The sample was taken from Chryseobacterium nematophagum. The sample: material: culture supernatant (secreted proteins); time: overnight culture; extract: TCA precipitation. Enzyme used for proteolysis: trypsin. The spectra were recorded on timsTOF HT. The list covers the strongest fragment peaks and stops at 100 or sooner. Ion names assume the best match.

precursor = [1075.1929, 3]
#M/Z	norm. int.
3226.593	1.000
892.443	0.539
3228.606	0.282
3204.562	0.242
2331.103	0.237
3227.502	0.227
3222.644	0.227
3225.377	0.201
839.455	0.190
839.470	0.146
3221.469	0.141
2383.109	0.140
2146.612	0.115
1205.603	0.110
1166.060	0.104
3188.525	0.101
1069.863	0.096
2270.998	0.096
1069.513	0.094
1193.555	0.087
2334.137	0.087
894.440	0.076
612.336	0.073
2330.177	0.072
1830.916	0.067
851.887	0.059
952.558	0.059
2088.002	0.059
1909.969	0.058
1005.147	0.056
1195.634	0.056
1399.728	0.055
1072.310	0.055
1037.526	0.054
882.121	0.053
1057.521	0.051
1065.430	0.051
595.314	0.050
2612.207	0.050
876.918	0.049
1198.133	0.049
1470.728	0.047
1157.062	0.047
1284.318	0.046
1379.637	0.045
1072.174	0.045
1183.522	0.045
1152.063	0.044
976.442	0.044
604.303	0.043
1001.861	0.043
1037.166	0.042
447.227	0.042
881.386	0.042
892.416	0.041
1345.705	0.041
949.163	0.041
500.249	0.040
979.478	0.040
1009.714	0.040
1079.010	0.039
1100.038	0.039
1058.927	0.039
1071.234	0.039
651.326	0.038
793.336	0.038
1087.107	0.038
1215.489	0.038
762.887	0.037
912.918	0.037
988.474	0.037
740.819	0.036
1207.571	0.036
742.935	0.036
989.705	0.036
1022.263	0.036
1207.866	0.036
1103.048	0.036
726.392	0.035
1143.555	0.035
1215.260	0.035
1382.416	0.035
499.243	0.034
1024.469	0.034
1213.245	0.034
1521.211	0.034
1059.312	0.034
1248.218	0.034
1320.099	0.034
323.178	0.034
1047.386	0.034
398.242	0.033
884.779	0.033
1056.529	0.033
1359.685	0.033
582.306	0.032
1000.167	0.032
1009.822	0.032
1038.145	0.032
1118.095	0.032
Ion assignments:
m/z 499.243: b4
m/z 500.249: b4 isotope
m/z 595.314: b5-NH3
m/z 604.303: y11++
m/z 612.336: b5
m/z 726.392: b6
m/z 839.455: b7
m/z 892.443: y8
m/z 952.558: b8
m/z 1037.166: y29+++
m/z 1183.522: y23-H2O++
m/z 1207.571: y11
m/z 1399.728: b12
m/z 2270.998: y22
m/z 2331.103: b22
Candidate sequences: {"IEQQINILNADFAGTNSDASN[Deamidated]IPSEFDAVK at M+1": "55%", "IEQQINILNADFAGTN[Deamidated]SDASNIPSEFDAVK at M+1": "10%"}